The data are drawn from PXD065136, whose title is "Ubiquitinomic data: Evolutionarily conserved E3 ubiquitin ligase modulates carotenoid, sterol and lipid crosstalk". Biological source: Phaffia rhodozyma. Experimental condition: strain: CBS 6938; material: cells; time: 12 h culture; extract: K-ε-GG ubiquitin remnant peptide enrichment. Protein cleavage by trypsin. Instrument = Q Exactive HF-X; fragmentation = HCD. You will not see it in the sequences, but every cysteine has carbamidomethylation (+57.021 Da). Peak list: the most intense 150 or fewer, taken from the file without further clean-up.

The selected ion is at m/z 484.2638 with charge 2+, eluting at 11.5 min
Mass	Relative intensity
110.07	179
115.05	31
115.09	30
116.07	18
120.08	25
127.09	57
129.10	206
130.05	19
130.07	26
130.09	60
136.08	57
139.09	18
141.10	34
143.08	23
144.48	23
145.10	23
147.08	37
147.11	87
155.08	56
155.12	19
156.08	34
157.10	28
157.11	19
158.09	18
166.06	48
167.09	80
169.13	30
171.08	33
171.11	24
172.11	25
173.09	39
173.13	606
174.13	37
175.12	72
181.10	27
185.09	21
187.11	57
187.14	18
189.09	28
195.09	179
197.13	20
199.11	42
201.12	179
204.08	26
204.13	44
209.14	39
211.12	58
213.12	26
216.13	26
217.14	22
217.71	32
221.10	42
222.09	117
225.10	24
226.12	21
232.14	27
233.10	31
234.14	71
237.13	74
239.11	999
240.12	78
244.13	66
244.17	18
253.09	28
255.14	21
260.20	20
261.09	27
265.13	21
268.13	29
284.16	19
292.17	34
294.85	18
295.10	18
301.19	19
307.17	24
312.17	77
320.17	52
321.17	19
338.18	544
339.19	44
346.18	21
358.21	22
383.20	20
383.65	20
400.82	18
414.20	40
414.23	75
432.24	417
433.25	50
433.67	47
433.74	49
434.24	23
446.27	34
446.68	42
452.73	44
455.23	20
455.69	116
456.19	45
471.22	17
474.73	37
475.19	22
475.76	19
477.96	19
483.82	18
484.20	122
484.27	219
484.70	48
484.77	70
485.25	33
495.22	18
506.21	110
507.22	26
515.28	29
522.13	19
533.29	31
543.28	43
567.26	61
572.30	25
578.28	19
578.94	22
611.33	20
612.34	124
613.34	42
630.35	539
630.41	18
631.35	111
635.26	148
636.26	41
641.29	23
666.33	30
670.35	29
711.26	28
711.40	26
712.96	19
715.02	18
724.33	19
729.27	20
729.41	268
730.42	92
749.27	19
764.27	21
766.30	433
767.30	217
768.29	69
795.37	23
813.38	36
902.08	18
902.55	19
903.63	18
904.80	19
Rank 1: THVPTPTSK, almost certain
Mods: none
Elemental formula: C42H70N12O14
Intensity explained: 46%
Bonds covered: 7 of 8
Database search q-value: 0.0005
Species: Phaffia rhodozyma
Neutral mass: 966.513 Da
Stretches of unproven order: P6-T7
Fragment matches: 110.07 -> immonium H, 129.10 -> y1-H2O, 130.09 -> y1-NH3, 147.11 -> y1, 169.13 -> internal-VP-CO, 171.08 -> internal-TS-H2O, 171.11 -> internal-PT-CO, 181.10 -> internal-PT-H2O, 189.09 -> internal-TS, 197.13 -> internal-VP, 199.11 -> internal-PT, 209.14 -> internal-HV-CO, 211.12 -> a2, 216.13 -> y2-H2O, 221.10 -> b2-H2O, 234.14 -> y2, 237.13 -> internal-HV, 239.11 -> b2, 240.12 -> b2 isotope, 320.17 -> b3-H2O, 321.17 -> b3-H2O isotope, 338.18 -> b3, 339.19 -> b3 isotope, 414.23 -> y4-H2O, 432.24 -> y4, 433.25 -> y4 isotope, 433.74 -> y8²⁺, 434.24 -> y8²⁺ isotope, 515.28 -> y5-H2O, 533.29 -> y5, 612.34 -> y6-H2O, 613.34 -> y6-H2O isotope, 630.35 -> y6, 631.35 -> y6 isotope, 711.40 -> y7-H2O, 729.41 -> y7, 730.42 -> y7 isotope
Likely also present: TVMECNGR (2+, m/z 483.71): 175.12 -> y1, 201.12 -> b2, 232.14 -> y2, 346.18 -> y3, 506.21 -> y4, 635.26 -> y5, 766.30 -> y6